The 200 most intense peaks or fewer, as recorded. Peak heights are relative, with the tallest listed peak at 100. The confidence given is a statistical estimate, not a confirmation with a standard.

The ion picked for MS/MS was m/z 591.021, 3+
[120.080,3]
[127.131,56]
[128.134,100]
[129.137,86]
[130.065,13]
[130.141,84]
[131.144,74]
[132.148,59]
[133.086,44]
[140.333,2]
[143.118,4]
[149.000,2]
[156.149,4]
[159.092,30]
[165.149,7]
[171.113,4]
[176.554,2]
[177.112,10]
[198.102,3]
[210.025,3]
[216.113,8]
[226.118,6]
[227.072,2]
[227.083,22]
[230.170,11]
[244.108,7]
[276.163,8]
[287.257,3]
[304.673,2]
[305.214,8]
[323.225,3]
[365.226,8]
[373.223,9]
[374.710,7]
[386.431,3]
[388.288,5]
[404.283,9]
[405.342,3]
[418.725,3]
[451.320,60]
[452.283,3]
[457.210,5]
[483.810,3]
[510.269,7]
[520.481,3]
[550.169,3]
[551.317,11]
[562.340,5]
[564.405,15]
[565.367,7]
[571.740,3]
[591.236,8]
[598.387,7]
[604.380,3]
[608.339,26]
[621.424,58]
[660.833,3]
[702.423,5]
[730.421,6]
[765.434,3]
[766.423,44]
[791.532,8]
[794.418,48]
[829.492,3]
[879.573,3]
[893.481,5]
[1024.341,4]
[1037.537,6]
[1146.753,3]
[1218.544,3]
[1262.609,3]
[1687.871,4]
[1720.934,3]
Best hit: (tmtpro)-VM(ox)GWVSGLGLK(tmtpro)
Estimated probability: 99%
Alternatives: none in contention
Modifications: a TMTpro tag on the N-terminus, oxidation on M2 and a TMTpro tag on K11; Explained intensity: 75%; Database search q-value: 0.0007; Neutral mass: 1770.041 Da; Residues whose order the peaks leave open: none
Peak annotations:
ion	m/z
y_1+	451.320
y_2+	564.405
y_3+	621.424
y_5+	791.532
b_1+	404.283
b_2+	551.317
b_3+	608.339
b_4+	794.418
b_5+	893.481
b_7+	1037.537
b_4-CH4SO+	730.421
b_5-CH4SO+	829.492
a_4+	766.423
GL-CO internal	143.118
GL internal	171.113
GW-CO internal	216.113
GW internal	244.108
imm. W	159.092
tag ion	305.214
tag reporter	127.131
tag reporter	128.134
tag reporter	129.137
tag reporter	130.141
tag reporter	131.144
tag reporter	132.148

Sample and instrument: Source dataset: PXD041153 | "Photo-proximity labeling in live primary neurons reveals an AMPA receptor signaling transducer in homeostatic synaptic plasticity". The biological source of the sample is Rattus norvegicus. Recorded for this sample: material: primary neurons. The protein sample was treated with trypsin for digestion. Source instrument: Orbitrap Exploris 480. Where isotope peaks gave a fragment's charge, it was converted to its singly charged m/z.